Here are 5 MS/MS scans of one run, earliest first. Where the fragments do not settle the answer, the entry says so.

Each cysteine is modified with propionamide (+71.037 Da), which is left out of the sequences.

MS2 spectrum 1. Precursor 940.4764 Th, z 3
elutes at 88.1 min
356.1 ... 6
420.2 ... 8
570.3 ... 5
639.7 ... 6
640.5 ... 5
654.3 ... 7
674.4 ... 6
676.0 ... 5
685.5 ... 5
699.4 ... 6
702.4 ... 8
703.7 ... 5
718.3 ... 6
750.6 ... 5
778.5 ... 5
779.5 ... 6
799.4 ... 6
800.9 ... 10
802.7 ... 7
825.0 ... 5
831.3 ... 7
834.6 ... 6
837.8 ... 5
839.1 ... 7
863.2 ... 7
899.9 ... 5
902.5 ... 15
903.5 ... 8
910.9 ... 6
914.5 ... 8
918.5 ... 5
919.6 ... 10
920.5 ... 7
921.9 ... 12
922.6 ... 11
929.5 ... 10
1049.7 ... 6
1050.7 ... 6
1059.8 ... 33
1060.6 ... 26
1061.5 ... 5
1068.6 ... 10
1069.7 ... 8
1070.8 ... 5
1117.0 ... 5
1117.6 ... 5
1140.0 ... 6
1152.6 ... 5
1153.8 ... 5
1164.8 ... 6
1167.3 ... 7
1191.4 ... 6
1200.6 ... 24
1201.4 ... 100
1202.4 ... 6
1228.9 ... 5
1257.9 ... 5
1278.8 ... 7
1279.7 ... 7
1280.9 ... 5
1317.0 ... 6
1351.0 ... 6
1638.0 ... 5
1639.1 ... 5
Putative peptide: FSANPANPAILSEASAPIPHDGNLYPR (prob. 90%)
Molecular formula: C126H191N35O39
Species: Homo sapiens
Neutral mass: 2818.407 Da
Fragment annotation:
356.1 ... 6 "n/a"
420.2 ... 8 "b4"
570.3 ... 5 "b6-H2O"
639.7 ... 6 "n/a"
640.5 ... 5 "n/a"
654.3 ... 7 "n/a"
674.4 ... 6 "n/a"
676.0 ... 5 "n/a"
685.5 ... 5 "n/a"
699.4 ... 6 "n/a"
702.4 ... 8 "b7"
703.7 ... 5 "n/a"
718.3 ... 6 "n/a"
750.6 ... 5 "n/a"
778.5 ... 5 "n/a"
779.5 ... 6 "n/a"
799.4 ... 6 "b8"
800.9 ... 10 "y23 3+"
802.7 ... 7 "n/a"
825.0 ... 5 "n/a"
831.3 ... 7 "n/a"
834.6 ... 6 "y7"
837.8 ... 5 "n/a"
839.1 ... 7 "n/a"
863.2 ... 7 "n/a"
899.9 ... 5 "n/a"
902.5 ... 15 "n/a"
903.5 ... 8 "n/a"
910.9 ... 6 "n/a"
914.5 ... 8 "n/a"
918.5 ... 5 "n/a"
919.6 ... 10 "n/a"
920.5 ... 7 "n/a"
921.9 ... 12 "n/a"
922.6 ... 11 "n/a"
929.5 ... 10 "n/a"
1049.7 ... 6 "n/a"
1050.7 ... 6 "n/a"
1059.8 ... 33 "y20 2+"
1060.6 ... 26 "n/a"
1061.5 ... 5 "n/a"
1068.6 ... 10 "y9"
1069.7 ... 8 "y9 iso1"
1070.8 ... 5 "n/a"
1117.0 ... 5 "n/a"
1117.6 ... 5 "n/a"
1140.0 ... 6 "n/a"
1152.6 ... 5 "n/a"
1153.8 ... 5 "n/a"
1164.8 ... 6 "n/a"
1167.3 ... 7 "n/a"
1191.4 ... 6 "n/a"
1200.6 ... 24 "y23 2+"
1201.4 ... 100 "n/a"
1202.4 ... 6 "n/a"
1228.9 ... 5 "n/a"
1257.9 ... 5 "y24 2+"
1278.8 ... 7 "y11"
1279.7 ... 7 "n/a"
1280.9 ... 5 "n/a"
1317.0 ... 6 "n/a"
1351.0 ... 6 "n/a"
1638.0 ... 5 "n/a"
1639.1 ... 5 "n/a"

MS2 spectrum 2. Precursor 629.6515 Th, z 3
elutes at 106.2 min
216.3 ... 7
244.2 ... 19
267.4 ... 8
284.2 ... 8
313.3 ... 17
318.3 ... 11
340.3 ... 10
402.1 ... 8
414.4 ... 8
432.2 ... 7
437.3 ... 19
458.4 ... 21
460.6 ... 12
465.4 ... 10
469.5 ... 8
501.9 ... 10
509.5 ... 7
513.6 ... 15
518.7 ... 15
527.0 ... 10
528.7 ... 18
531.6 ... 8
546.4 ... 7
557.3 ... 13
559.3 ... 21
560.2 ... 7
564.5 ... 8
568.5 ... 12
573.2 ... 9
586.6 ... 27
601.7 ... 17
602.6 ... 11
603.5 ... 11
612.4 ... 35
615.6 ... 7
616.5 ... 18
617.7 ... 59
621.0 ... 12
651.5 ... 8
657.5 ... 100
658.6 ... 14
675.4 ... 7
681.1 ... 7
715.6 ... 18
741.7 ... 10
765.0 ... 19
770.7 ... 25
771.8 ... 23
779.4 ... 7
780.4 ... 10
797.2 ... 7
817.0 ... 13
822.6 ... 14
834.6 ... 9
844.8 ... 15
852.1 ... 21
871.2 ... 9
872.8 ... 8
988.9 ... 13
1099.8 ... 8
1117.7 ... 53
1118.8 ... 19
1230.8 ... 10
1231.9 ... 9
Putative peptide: ALVDELEW[+31.9898]EIAQVDPK (prob. 60%)
Neutral mass: 1885.933 Da
Fragment annotation:
216.3 ... 7 "n/a"
244.2 ... 19 "n/a"
267.4 ... 8 "n/a"
284.2 ... 8 "n/a"
313.3 ... 17 "n/a"
318.3 ... 11 "n/a"
340.3 ... 10 "n/a"
402.1 ... 8 "n/a"
414.4 ... 8 "n/a"
432.2 ... 7 "n/a"
437.3 ... 19 "n/a"
458.4 ... 21 "y4"
460.6 ... 12 "n/a"
465.4 ... 10 "n/a"
469.5 ... 8 "n/a"
501.9 ... 10 "n/a"
509.5 ... 7 "n/a"
513.6 ... 15 "n/a"
518.7 ... 15 "n/a"
527.0 ... 10 "n/a"
528.7 ... 18 "n/a"
531.6 ... 8 "n/a"
546.4 ... 7 "n/a"
557.3 ... 13 "n/a"
559.3 ... 21 "y9 2+ or b9 2+"
560.2 ... 7 "n/a"
564.5 ... 8 "n/a"
568.5 ... 12 "y5-H2O"
573.2 ... 9 "n/a"
586.6 ... 27 "y5"
601.7 ... 17 "n/a"
602.6 ... 11 "n/a"
603.5 ... 11 "n/a"
612.4 ... 35 "n/a"
615.6 ... 7 "n/a"
616.5 ... 18 "n/a"
617.7 ... 59 "n/a"
621.0 ... 12 "n/a"
651.5 ... 8 "b11 2+"
657.5 ... 100 "y6"
658.6 ... 14 "y6 iso1"
675.4 ... 7 "n/a"
681.1 ... 7 "n/a"
715.6 ... 18 "b12 2+"
741.7 ... 10 "n/a"
765.0 ... 19 "b13 2+"
770.7 ... 25 "y7"
771.8 ... 23 "n/a"
779.4 ... 7 "n/a"
780.4 ... 10 "n/a"
797.2 ... 7 "n/a"
817.0 ... 13 "n/a"
822.6 ... 14 "b14 2+"
834.6 ... 9 "n/a"
844.8 ... 15 "n/a"
852.1 ... 21 "y14 2+"
871.2 ... 9 "b15 2+"
872.8 ... 8 "n/a"
988.9 ... 13 "n/a"
1099.8 ... 8 "n/a"
1117.7 ... 53 "y9 or b9"
1118.8 ... 19 "n/a"
1230.8 ... 10 "b10"
1231.9 ... 9 "b10 iso1"

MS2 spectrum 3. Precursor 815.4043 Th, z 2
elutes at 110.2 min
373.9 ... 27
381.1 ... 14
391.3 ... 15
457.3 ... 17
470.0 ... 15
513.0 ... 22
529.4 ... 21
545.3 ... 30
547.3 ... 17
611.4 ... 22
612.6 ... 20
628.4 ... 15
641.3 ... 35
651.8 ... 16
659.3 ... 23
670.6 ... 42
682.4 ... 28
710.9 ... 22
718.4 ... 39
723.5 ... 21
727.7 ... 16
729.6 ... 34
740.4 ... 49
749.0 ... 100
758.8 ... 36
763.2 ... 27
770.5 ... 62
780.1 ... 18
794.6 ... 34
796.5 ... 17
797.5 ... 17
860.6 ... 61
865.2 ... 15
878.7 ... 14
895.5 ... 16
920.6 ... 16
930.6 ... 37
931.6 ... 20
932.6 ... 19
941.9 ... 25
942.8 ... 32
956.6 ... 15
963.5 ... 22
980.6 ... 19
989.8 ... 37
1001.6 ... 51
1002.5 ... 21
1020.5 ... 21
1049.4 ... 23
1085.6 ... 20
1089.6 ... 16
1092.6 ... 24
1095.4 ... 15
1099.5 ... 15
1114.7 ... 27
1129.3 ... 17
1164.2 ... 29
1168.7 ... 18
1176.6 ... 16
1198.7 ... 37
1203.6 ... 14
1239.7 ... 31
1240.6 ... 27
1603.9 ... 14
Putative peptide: ALVDELEWEIAQVD (prob. 60%)
Neutral mass: 1628.794 Da
Fragment annotation:
373.9 ... 27 "n/a"
381.1 ... 14 "n/a"
391.3 ... 15 "n/a"
457.3 ... 17 "n/a"
470.0 ... 15 "n/a"
513.0 ... 22 "n/a"
529.4 ... 21 "n/a"
545.3 ... 30 "y5"
547.3 ... 17 "n/a"
611.4 ... 22 "n/a"
612.6 ... 20 "n/a"
628.4 ... 15 "n/a"
641.3 ... 35 "b6"
651.8 ... 16 "n/a"
659.3 ... 23 "n/a"
670.6 ... 42 "n/a"
682.4 ... 28 "n/a"
710.9 ... 22 "n/a"
718.4 ... 39 "n/a"
723.5 ... 21 "n/a"
727.7 ... 16 "n/a"
729.6 ... 34 "n/a"
740.4 ... 49 "n/a"
749.0 ... 100 "n/a"
758.8 ... 36 "n/a"
763.2 ... 27 "n/a"
770.5 ... 62 "b7"
780.1 ... 18 "n/a"
794.6 ... 34 "n/a"
796.5 ... 17 "n/a"
797.5 ... 17 "n/a"
860.6 ... 61 "y7"
865.2 ... 15 "n/a"
878.7 ... 14 "n/a"
895.5 ... 16 "n/a"
920.6 ... 16 "n/a"
930.6 ... 37 "n/a"
931.6 ... 20 "n/a"
932.6 ... 19 "n/a"
941.9 ... 25 "n/a"
942.8 ... 32 "n/a"
956.6 ... 15 "b8"
963.5 ... 22 "n/a"
980.6 ... 19 "n/a"
989.8 ... 37 "y8"
1001.6 ... 51 "n/a"
1002.5 ... 21 "n/a"
1020.5 ... 21 "n/a"
1049.4 ... 23 "n/a"
1085.6 ... 20 "b9"
1089.6 ... 16 "n/a"
1092.6 ... 24 "n/a"
1095.4 ... 15 "n/a"
1099.5 ... 15 "n/a"
1114.7 ... 27 "n/a"
1129.3 ... 17 "n/a"
1164.2 ... 29 "n/a"
1168.7 ... 18 "n/a"
1176.6 ... 16 "n/a"
1198.7 ... 37 "b10"
1203.6 ... 14 "n/a"
1239.7 ... 31 "n/a"
1240.6 ... 27 "n/a"
1603.9 ... 14 "n/a"

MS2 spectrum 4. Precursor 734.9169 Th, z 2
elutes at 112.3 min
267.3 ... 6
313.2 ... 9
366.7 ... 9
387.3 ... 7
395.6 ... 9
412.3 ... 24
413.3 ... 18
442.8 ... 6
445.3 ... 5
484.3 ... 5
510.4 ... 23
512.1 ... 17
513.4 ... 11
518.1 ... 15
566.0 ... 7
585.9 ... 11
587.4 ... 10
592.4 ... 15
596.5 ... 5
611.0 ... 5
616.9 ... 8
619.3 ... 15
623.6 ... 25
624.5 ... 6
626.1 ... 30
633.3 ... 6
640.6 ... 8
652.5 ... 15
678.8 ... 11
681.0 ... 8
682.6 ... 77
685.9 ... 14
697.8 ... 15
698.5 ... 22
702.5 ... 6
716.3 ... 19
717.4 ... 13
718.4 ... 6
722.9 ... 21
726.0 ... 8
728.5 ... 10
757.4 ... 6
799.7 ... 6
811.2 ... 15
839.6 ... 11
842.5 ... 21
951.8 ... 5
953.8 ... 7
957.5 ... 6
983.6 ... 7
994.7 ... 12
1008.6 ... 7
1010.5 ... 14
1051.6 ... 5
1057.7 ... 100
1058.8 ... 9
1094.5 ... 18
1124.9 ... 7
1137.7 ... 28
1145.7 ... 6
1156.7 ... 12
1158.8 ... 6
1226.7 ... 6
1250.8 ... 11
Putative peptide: GIAAVTDIPLGEIIS (prob. 99%)
Molecular formula: C66H113N15O22
Species: Homo sapiens
Neutral mass: 1467.819 Da
Fragment annotation:
267.3 ... 6 "n/a"
313.2 ... 9 "b4"
366.7 ... 9 "n/a"
387.3 ... 7 "n/a"
395.6 ... 9 "n/a"
412.3 ... 24 "b5"
413.3 ... 18 "n/a"
442.8 ... 6 "n/a"
445.3 ... 5 "n/a"
484.3 ... 5 "n/a"
510.4 ... 23 "n/a"
512.1 ... 17 "n/a"
513.4 ... 11 "b6"
518.1 ... 15 "n/a"
566.0 ... 7 "n/a"
585.9 ... 11 "n/a"
587.4 ... 10 "n/a"
592.4 ... 15 "n/a"
596.5 ... 5 "n/a"
611.0 ... 5 "n/a"
616.9 ... 8 "n/a"
619.3 ... 15 "n/a"
623.6 ... 25 "n/a"
624.5 ... 6 "n/a"
626.1 ... 30 "n/a"
633.3 ... 6 "n/a"
640.6 ... 8 "n/a"
652.5 ... 15 "n/a"
678.8 ... 11 "n/a"
681.0 ... 8 "n/a"
682.6 ... 77 "n/a"
685.9 ... 14 "n/a"
697.8 ... 15 "n/a"
698.5 ... 22 "n/a"
702.5 ... 6 "n/a"
716.3 ... 19 "n/a"
717.4 ... 13 "n/a"
718.4 ... 6 "n/a"
722.9 ... 21 "n/a"
726.0 ... 8 "precursor-H2O 2+"
728.5 ... 10 "y7"
757.4 ... 6 "n/a"
799.7 ... 6 "n/a"
811.2 ... 15 "n/a"
839.6 ... 11 "n/a"
842.5 ... 21 "n/a"
951.8 ... 5 "b10"
953.8 ... 7 "n/a"
957.5 ... 6 "n/a"
983.6 ... 7 "n/a"
994.7 ... 12 "n/a"
1008.6 ... 7 "b11"
1010.5 ... 14 "n/a"
1051.6 ... 5 "n/a"
1057.7 ... 100 "y10"
1058.8 ... 9 "y10 iso1"
1094.5 ... 18 "n/a"
1124.9 ... 7 "n/a"
1137.7 ... 28 "b12"
1145.7 ... 6 "n/a"
1156.7 ... 12 "y11"
1158.8 ... 6 "n/a"
1226.7 ... 6 "n/a"
1250.8 ... 11 "b13"

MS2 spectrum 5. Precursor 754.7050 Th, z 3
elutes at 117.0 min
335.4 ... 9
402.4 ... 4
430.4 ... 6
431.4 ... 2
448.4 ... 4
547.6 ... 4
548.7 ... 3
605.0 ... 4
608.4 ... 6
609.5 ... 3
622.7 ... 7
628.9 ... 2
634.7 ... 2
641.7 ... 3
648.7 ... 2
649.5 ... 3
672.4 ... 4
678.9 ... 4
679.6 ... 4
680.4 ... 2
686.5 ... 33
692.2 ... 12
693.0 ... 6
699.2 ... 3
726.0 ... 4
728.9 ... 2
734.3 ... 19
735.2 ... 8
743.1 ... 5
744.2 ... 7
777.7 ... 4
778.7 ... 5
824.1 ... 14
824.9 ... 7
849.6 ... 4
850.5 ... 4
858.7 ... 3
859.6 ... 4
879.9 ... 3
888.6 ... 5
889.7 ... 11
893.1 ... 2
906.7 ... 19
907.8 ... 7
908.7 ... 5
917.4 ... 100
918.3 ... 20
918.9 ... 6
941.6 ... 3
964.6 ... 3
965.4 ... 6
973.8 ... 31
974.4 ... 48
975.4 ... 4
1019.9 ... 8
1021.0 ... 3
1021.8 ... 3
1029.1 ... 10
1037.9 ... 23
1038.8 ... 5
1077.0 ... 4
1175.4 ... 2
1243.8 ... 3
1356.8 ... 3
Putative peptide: TSQIGESFEEILEETVISTK, carrying a sodium ion in place of a proton (+21.982 Da) at an undetermined site (prob. 90%)
Species: Homo sapiens
Neutral mass: 2261.093 Da
Fragment annotation:
335.4 ... 9 "y3"
402.4 ... 4 "n/a"
430.4 ... 6 "n/a"
431.4 ... 2 "n/a"
448.4 ... 4 "y4"
547.6 ... 4 "y5"
548.7 ... 3 "n/a"
605.0 ... 4 "n/a"
608.4 ... 6 "n/a"
609.5 ... 3 "n/a"
622.7 ... 7 "n/a"
628.9 ... 2 "n/a"
634.7 ... 2 "n/a"
641.7 ... 3 "n/a"
648.7 ... 2 "y6"
649.5 ... 3 "n/a"
672.4 ... 4 "n/a"
678.9 ... 4 "n/a"
679.6 ... 4 "n/a"
680.4 ... 2 "n/a"
686.5 ... 33 "b7-NH3"
692.2 ... 12 "n/a"
693.0 ... 6 "n/a"
699.2 ... 3 "n/a"
726.0 ... 4 "n/a"
728.9 ... 2 "n/a"
734.3 ... 19 "n/a"
735.2 ... 8 "n/a"
743.1 ... 5 "n/a"
744.2 ... 7 "n/a"
777.7 ... 4 "y7"
778.7 ... 5 "n/a"
824.1 ... 14 "y14 2+"
824.9 ... 7 "n/a"
849.6 ... 4 "n/a"
850.5 ... 4 "n/a"
858.7 ... 3 "b15 2+"
859.6 ... 4 "n/a"
879.9 ... 3 "n/a"
888.6 ... 5 "n/a"
889.7 ... 11 "y8-NH3"
893.1 ... 2 "n/a"
906.7 ... 19 "y8"
907.8 ... 7 "y8 iso1"
908.7 ... 5 "n/a"
917.4 ... 100 "n/a"
918.3 ... 20 "n/a"
918.9 ... 6 "n/a"
941.6 ... 3 "n/a"
964.6 ... 3 "n/a"
965.4 ... 6 "n/a"
973.8 ... 31 "y17 2+"
974.4 ... 48 "n/a"
975.4 ... 4 "n/a"
1019.9 ... 8 "y9"
1021.0 ... 3 "y9 iso1"
1021.8 ... 3 "n/a"
1029.1 ... 10 "n/a"
1037.9 ... 23 "y18 2+"
1038.8 ... 5 "n/a"
1077.0 ... 4 "n/a"
1175.4 ... 2 "n/a"
1243.8 ... 3 "n/a"
1356.8 ... 3 "b12"

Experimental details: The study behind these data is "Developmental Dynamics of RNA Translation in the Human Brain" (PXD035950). The sample was sourced from Homo sapiens. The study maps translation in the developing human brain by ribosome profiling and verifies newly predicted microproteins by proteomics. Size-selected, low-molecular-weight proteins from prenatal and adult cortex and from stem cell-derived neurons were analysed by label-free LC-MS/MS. Conditions of this sample: material: neurons. Protease used: trypsin. Fragmentation by CID; spectra measured on LTQ Orbitrap Velos. Fragment masses are of low resolution, good to about 0.5 m/z.